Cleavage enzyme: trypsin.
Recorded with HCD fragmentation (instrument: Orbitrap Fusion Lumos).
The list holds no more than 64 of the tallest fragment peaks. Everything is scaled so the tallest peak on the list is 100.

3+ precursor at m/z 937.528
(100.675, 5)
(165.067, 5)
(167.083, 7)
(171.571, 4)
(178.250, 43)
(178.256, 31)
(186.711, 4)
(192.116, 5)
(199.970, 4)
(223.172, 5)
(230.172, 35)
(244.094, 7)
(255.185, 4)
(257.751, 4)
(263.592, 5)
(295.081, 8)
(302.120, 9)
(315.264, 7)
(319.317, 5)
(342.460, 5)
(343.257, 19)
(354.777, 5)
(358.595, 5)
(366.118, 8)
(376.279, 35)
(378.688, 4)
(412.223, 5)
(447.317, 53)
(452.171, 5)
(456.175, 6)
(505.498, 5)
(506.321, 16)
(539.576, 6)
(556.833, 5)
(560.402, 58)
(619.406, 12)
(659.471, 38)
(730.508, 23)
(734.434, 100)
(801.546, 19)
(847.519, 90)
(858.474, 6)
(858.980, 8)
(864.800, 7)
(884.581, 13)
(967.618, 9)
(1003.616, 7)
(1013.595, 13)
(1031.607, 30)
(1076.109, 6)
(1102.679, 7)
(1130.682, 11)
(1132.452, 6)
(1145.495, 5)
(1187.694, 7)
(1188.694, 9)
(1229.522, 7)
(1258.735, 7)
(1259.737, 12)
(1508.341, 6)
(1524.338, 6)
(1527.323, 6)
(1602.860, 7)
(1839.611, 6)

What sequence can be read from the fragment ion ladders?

Precursor m/z 937.528 at 3+ works out to 2809.562 Da neutral mass.

From the C-terminus, the y series, with water plus one proton (19.018) as its origin:
y1 376.279: +357.261 = K(+229.16)
y2 447.317: +71.038 = A
y3 560.402: +113.085 = L/I
y4 659.471: +99.069 = V
y5 730.508: +71.037 = A
y6 801.546: +71.038 = A
Spacing between the final y ion and MH+: 2009.02 = unidentified residues

The b ions, taken from the N-terminus, build up from a proton (1.007):
b1 343.257: +342.250 = L/I with the terminal +229.16
b2 506.321: +163.064 = Y
b3 619.406: +113.085 = L/I
b4 734.434: +115.028 = D
b5 847.519: +113.085 = L/I
b7 1031.607: +184.088 = a gap (could be P + S, in either order)
b8 1130.682: +99.075 = V
b9 1187.694: +57.012 = G
b10 1258.735: +71.041 = A
b? 1602.860: +344.125 = unidentified residues

b 1602.860 plus y 801.546 differs from the neutral mass plus two protons by 407.17 = unidentified residues

Partial sequence: (+229.16)-LYLDL[184.088 Da]VGA[344.125 Da][407.17 Da]AAVLAK(+229.16). Any L could be I.

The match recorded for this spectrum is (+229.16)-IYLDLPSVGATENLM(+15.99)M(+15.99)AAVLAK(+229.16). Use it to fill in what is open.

The gap of 184.088 is PS, calculated 184.085.
The gap of 344.125 is TEN, calculated 344.133.
The gap of 407.17 is LM(+15.99)M(+15.99), calculated 407.155.
Whole peptide: calculated 2809.538 Da, measured 2809.562.

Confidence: 0.99
Peak annotations: 734.434 (b4); 847.519 (b5); 560.402 (y3); 447.317 (y2); 659.471 (y4); 376.279 (y1); 230.172 (whole tag); 1031.607 (b7); 730.508 (y5); 801.546 (y6); 343.257 (b1); 506.321 (b2); 884.581 (y7-64); 1013.595 (b7-18); 619.406 (b3); 1130.682 (b8); 1188.694 (b9+i); 295.081 (internal M(+15.99)M(+15.99)); 366.118 (internal M(+15.99)M(+15.99)A); 1003.616 (a7); 1602.860 (b13); 1258.735 (b10); 1102.679 (a8); 1187.694 (b9); 244.094 (internal EN); 315.264 (a1); 412.223 (internal PSVGA)